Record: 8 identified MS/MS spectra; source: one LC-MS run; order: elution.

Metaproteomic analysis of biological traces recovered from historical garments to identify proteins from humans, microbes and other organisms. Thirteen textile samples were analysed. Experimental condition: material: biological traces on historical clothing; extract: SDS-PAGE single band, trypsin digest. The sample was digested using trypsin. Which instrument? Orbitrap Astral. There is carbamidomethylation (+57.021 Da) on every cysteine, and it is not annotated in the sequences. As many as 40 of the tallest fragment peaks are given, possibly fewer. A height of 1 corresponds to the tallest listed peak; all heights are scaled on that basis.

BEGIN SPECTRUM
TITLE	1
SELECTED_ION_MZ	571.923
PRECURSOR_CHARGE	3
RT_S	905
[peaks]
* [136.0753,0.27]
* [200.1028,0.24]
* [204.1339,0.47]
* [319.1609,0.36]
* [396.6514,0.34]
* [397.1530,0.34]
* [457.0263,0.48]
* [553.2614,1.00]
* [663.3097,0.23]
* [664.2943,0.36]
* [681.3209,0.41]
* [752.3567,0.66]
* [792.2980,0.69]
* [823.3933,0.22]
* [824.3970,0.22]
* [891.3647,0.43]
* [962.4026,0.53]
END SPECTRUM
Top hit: ATHYM(+15.99)GDVAAQYADGK
Posterior probability: 90%
Intensity explained: 93%
Matched peaks: 553.2614 -> y5, 792.2980 -> b7, 752.3567 -> y7, 962.4026 -> b9, 204.1339 -> y2, 891.3647 -> b8, 681.3209 -> y6, 319.1609 -> y3, 664.2943 -> y6-NH3, 397.1530 -> b7++ isotope, 396.6514 -> b7++, 136.0753 -> imm Y, 200.1028 -> int. AQ, 663.3097 -> y6-H2O, 824.3970 -> y8 isotope, 823.3933 -> y8

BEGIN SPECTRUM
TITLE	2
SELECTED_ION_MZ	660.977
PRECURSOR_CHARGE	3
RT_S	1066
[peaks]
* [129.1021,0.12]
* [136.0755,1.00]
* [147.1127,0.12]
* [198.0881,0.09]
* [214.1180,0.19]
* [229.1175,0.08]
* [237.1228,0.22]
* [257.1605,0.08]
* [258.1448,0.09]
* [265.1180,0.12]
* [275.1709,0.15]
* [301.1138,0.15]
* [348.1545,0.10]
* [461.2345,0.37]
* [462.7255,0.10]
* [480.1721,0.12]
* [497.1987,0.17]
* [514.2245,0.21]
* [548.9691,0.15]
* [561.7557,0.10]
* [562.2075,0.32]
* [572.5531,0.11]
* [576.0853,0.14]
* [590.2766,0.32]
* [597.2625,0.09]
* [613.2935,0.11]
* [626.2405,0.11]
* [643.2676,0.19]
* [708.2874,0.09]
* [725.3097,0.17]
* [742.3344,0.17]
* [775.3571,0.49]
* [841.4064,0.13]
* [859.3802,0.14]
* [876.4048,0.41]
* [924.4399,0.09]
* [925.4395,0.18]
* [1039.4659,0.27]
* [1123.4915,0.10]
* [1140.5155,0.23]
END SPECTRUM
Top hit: VNGNEVEVTYTNAEGEQK
Posterior probability: 99%
Intensity explained: 77%
Matched peaks: 136.0755 -> imm Y, 775.3571 -> y7, 876.4048 -> y8, 461.2345 -> y4, 590.2766 -> y5, 1039.4659 -> y9, 1140.5155 -> y10, 237.1228 -> int. TY-CO, 514.2245 -> b5, 214.1180 -> b2, 497.1987 -> b5-NH3, 725.3097 -> b7-NH3, 742.3344 -> b7, 275.1709 -> y2, 301.1138 -> int. GNE, 859.3802 -> y8-NH3, 841.4064 -> b8, 147.1127 -> y1, 265.1180 -> int. TY, 129.1021 -> y1-H2O, 613.2935 -> b6, 561.7557 -> y10-H2O++, 1123.4915 -> y10-NH3, 258.1448 -> y2-NH3, 924.4399 -> b9-H2O, 229.1175 -> int. EV, 257.1605 -> y2-H2O

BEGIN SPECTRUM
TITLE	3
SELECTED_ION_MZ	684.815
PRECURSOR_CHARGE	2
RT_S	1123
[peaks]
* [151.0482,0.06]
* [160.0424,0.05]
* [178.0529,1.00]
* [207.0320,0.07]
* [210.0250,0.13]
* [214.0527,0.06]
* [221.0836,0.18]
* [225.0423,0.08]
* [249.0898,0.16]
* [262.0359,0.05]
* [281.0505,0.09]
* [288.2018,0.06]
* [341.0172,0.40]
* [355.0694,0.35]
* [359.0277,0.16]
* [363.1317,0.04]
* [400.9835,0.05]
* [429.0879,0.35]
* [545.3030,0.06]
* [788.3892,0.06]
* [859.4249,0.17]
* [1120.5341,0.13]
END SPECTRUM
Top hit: TM(+15.99)NFANEAGEIR
Posterior probability: 99%
Intensity explained: 18%
Matched peaks: 859.4249 -> y8, 249.0898 -> b2, 1120.5341 -> y10, 545.3030 -> y5, 788.3892 -> y7, 288.2018 -> y2, 363.1317 -> b3

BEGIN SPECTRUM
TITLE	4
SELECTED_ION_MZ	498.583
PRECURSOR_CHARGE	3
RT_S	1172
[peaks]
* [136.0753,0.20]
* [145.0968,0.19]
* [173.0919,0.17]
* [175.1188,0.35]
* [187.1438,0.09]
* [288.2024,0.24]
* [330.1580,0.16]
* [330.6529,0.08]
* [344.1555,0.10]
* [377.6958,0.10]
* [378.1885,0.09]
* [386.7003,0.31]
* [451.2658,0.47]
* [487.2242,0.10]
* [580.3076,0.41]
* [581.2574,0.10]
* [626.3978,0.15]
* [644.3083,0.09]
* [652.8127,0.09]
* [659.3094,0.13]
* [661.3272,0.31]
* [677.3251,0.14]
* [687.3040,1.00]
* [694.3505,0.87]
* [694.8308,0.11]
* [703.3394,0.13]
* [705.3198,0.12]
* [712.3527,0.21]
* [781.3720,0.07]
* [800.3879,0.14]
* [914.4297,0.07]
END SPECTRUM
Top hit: ATNRDEINEYLR
Posterior probability: 99%
Intensity explained: 75%
Matched peaks: 687.3040 -> b6, 694.3505 -> y5, 451.2658 -> y3, 580.3076 -> y4, 175.1188 -> y1, 661.3272 -> y10++, 288.2024 -> y2, 136.0753 -> imm Y, 145.0968 -> a2, 173.0919 -> b2, 677.3251 -> y5-NH3, 800.3879 -> b7, 703.3394 -> y11-NH3++, 659.3094 -> a6, 344.1555 -> b6++, 487.2242 -> int. TNRD, 652.8127 -> y10-NH3++, 914.4297 -> b8

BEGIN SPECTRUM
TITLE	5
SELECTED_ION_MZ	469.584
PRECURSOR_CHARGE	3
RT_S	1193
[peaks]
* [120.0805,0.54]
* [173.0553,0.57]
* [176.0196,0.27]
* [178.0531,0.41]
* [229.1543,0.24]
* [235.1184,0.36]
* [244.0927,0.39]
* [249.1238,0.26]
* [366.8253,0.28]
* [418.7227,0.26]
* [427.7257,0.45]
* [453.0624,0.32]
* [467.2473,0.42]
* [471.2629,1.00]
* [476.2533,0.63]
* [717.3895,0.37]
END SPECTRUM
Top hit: DGAVLPHTVGDVAR
Posterior probability: 90%
Intensity explained: 51%
Matched peaks: 476.2533 -> y9++, 173.0553 -> b2, 427.7257 -> y8++, 467.2473 -> y9-H2O++, 244.0927 -> b3, 717.3895 -> y7, 235.1184 -> int. PH, 418.7227 -> y8-H2O++

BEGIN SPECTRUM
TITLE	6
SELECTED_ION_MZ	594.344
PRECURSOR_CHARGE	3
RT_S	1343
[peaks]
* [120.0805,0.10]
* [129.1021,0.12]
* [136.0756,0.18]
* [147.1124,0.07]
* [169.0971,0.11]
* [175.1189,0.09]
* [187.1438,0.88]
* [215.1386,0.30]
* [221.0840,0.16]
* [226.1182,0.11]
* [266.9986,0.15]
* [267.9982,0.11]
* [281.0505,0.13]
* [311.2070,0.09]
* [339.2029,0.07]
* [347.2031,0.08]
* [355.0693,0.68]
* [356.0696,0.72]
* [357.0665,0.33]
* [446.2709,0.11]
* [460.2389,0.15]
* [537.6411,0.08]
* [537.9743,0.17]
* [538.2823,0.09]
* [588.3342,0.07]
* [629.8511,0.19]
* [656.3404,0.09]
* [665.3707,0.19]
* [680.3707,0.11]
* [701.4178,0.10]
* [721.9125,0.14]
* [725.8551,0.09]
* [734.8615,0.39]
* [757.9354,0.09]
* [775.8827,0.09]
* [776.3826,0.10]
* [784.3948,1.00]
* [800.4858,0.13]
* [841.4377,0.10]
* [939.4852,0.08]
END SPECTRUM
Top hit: LGPALATGNSVVLKPSEK
Posterior probability: 90%
Intensity explained: 18%
Matched peaks: 665.3707 -> y13++, 629.8511 -> y12++, 460.2389 -> y4, 721.9125 -> y14++, 800.4858 -> y7, 129.1021 -> y1-H2O, 701.4178 -> y6, 311.2070 -> a4, 537.6411 -> y16+++, 588.3342 -> y5, 339.2029 -> b4, 147.1124 -> y1
Likely interfering peptide: TLVEREPNYSFVTAR (3+, m/z 594.64): 175.1189 -> y1, 215.1386 -> b2, 347.2031 -> y3, 446.2709 -> y4, 680.3707 -> y6, 939.4852 -> b8

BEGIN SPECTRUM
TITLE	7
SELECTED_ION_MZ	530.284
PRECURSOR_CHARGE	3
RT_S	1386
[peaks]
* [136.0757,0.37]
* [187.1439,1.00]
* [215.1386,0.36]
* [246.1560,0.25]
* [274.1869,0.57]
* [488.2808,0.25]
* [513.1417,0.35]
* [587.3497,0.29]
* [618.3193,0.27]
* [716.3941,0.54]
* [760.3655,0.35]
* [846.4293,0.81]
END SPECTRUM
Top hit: M(+15.99)ANKELGIEVVDVR
Posterior probability: 90%
Intensity explained: 37%
Matched peaks: 274.1869 -> y2, 716.3941 -> y6, 760.3655 -> b7, 587.3497 -> y5, 488.2808 -> y4

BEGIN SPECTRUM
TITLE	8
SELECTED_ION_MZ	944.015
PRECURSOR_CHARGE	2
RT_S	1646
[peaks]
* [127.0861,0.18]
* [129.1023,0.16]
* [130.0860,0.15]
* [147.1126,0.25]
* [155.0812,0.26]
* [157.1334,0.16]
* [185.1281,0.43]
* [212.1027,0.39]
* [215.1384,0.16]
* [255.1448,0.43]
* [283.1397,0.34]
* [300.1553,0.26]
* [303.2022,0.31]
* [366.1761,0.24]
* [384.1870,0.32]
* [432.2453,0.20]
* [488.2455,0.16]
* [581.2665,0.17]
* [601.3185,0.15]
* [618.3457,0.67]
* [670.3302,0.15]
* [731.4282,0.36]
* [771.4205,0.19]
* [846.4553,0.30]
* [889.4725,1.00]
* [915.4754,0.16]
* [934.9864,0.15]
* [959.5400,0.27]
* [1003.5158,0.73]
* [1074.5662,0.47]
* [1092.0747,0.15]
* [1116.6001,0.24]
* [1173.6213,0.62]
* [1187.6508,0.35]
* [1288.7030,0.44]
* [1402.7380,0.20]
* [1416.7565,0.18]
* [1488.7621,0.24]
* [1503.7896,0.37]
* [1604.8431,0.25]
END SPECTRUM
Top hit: AILTSDLGLNPSSAGTTIR
Posterior probability: 90%
Intensity explained: 31%
Matched peaks: 889.4725 -> y9, 1003.5158 -> y10, 1173.6213 -> y12, 185.1281 -> b2, 1116.6001 -> y11, 1488.7621 -> y15, 771.4205 -> b8, 157.1334 -> a2, 601.3185 -> b6
Likely interfering peptide: GPGATSQTLDLDISVEGVK (2+, m/z 943.99): 147.1126 -> y1, 155.0812 -> b2, 212.1027 -> b3, 283.1397 -> b4, 303.2022 -> y3, 384.1870 -> b5, 432.2453 -> y4, 618.3457 -> y6, 731.4282 -> y7, 846.4553 -> y8, 959.5400 -> y9, 1074.5662 -> y10, 1187.6508 -> y11, 1288.7030 -> y12, 1416.7565 -> y13, 1503.7896 -> y14, 1604.8431 -> y15